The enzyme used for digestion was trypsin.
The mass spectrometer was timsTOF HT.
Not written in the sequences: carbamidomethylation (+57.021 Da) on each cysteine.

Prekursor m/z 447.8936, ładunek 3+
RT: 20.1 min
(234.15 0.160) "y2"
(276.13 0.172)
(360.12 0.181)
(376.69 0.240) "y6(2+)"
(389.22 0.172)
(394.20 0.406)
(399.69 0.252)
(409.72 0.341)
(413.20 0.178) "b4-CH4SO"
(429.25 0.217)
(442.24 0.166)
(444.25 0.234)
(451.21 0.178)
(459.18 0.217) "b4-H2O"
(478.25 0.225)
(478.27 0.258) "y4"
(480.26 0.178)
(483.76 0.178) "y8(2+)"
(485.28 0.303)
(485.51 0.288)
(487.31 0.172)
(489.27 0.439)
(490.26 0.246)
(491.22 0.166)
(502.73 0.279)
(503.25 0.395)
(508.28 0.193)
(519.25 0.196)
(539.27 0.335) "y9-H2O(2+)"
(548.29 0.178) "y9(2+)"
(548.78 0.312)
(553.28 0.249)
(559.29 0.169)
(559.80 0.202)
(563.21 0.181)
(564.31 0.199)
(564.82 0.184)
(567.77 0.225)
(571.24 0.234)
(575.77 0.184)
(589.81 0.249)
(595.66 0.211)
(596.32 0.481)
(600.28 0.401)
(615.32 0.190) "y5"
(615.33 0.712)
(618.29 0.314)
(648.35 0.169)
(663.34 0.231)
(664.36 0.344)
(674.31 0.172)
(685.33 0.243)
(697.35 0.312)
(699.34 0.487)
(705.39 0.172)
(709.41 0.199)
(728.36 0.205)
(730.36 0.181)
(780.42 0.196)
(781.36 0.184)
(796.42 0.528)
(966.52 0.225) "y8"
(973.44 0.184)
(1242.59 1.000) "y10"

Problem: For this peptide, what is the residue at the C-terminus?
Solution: Lysine (K)

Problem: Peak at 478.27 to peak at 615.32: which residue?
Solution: The step is 137.05; histidine (H) has residue mass 137.06 and matches it.

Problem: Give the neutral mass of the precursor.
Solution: 1340.659 Da = 3 × (m/z − 1.00728).

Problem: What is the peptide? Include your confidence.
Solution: {"VM[Oxidation]ETIHHPFSK": "almost certain, 99%"}

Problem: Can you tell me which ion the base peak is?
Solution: Ion y10 is the peak at m/z 1242.59: the last 10 residues (METIHHPFSK), charge 1+.

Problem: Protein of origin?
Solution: T9SS C-terminal target domain-containing protein (D1632_07300, A0A3M7LBS7), residues 475 to 485.